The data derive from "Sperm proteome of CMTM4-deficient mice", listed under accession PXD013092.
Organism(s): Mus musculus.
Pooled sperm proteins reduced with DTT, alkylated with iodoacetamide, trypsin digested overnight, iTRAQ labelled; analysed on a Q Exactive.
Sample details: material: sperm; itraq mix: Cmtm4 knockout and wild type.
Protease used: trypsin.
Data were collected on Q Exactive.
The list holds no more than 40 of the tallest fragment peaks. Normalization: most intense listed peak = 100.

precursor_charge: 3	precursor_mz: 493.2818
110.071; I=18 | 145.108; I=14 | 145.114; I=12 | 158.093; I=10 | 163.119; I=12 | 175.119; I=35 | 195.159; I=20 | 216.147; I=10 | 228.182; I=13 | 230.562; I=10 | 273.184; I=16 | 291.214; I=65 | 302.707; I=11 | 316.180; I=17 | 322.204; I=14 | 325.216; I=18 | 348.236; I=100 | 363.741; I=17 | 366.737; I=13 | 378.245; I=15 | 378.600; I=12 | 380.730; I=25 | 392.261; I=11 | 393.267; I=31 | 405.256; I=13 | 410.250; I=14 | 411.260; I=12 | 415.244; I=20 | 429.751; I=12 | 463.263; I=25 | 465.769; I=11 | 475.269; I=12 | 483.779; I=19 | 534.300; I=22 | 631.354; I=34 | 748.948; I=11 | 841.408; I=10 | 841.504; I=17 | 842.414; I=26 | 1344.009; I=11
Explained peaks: 291.21 is y1 +K(+144.10), 348.24 is y2 +G, 463.26 is y3 +D, 534.30 is y4 +A, 631.35 is y5 +P, 316.18 is y5^2, 273.18 is b2^2 +(+144.10)-K(+144.10)Q, 380.73 is b4^2 +SQ, 415.24 is b5-H2O^2, 145.11 is cleaved tag
Interpretation: (+144.10)-K(+144.10)QSQSPADGK(+144.10) [near certain, 99%]
PTMs: an iTRAQ 4-plex tag on the N-terminus, an iTRAQ 4-plex tag on K1 and an iTRAQ 4-plex tag on K10; Formula: C54[13C]9H108N17[15N]3O20; Precursor error: -1.8 ppm; Share of listed intensity explained: 43%; Backbone bonds with an ion: 7 of 9; Residues the ladder does not order: K1-Q2, S3-Q4